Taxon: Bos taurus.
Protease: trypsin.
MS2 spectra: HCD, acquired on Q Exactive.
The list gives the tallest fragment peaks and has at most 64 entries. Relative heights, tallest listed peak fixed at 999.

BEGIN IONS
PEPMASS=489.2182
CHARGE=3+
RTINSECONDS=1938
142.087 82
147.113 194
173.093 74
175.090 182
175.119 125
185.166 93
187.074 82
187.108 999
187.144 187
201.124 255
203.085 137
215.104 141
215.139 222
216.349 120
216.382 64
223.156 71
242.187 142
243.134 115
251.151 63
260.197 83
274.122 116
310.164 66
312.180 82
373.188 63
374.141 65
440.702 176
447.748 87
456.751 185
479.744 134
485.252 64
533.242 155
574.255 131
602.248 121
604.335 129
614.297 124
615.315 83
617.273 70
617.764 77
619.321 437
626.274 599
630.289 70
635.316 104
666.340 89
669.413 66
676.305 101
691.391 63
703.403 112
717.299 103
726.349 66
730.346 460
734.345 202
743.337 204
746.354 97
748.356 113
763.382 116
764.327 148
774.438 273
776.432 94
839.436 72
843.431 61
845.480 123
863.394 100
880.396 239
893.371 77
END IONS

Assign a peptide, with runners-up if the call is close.
DVGEGQHEEFYR
ID confidence: almost certain, 99%

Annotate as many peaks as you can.
a2+ 187.108
y10++ 626.274
y6+ 880.396
y5+ 743.337
y6++ 440.702
y8++ 533.242
b2+ 215.104
y1+ 175.119
y4+ 614.297
y10-NH3++ 617.764
y10-H2O++ 617.273
y3+ 485.252

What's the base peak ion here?
The peak at m/z 187.108 is a2+: the first 2 residues (DV), charge 1+, minus CO.

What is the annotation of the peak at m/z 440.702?
At m/z 440.702: y6++, corresponding to the last 6 residues (HEEFYR), charge 2+.

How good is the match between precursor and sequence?
The computed m/z is 489.2163; the error is therefore +4.0 ppm.

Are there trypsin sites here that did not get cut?
Count: 0.